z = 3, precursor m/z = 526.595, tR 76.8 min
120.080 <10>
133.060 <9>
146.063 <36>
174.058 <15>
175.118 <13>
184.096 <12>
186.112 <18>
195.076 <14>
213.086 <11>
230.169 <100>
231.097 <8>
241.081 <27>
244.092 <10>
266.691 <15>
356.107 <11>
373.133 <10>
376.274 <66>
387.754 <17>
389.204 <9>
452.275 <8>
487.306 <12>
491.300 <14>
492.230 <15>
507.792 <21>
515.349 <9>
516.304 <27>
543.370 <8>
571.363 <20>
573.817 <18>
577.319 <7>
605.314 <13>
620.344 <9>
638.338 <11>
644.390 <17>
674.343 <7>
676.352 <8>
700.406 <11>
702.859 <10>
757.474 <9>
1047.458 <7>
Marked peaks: 376.274 = y1, 266.691 = y2²⁺, 387.754 = y4²⁺, 452.275 = y5²⁺, 516.304 = y6²⁺, 573.817 = y7²⁺, 638.338 = y8²⁺, 702.859 = y9²⁺, 174.058 = b1, 515.349 = y2-NH3, 644.390 = y3-NH3, 757.474 = y4-NH3, 507.792 = y6-NH3²⁺, 146.063 = a1, 244.092 = internal DQ, 373.133 = internal EDQ, 230.169 = cleaved tag
Assignment: [Acetyl]-MEEDQELERK[TMT6plex]
Posterior probability: 99%
Modified residues: acetylation on the N-terminus and a TMT 6/10/11-plex tag on K10; Chemical formula: C62[13C]4H109N16[15N]O25S; Cleavages seen: 8 of 9; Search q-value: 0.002; Protein match: DNA-directed RNA polymerases I and III subunit RPAC2 (POLR1D, P0DPB6)

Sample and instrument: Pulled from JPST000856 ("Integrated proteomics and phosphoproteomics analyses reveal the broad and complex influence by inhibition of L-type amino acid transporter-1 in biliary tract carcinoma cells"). Organism: Homo sapiens. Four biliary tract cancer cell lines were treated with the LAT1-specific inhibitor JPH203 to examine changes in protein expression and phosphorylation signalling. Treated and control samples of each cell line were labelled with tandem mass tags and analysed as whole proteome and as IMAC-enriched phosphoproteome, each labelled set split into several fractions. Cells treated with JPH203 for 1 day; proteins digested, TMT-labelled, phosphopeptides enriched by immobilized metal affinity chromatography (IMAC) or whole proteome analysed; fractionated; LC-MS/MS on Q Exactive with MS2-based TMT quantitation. Conditions of this sample: strain: KKU-055; material: biliary tract cancer cells; extract: whole proteome. Proteolytic enzyme: trypsin. Mass spectrometer: Q Exactive.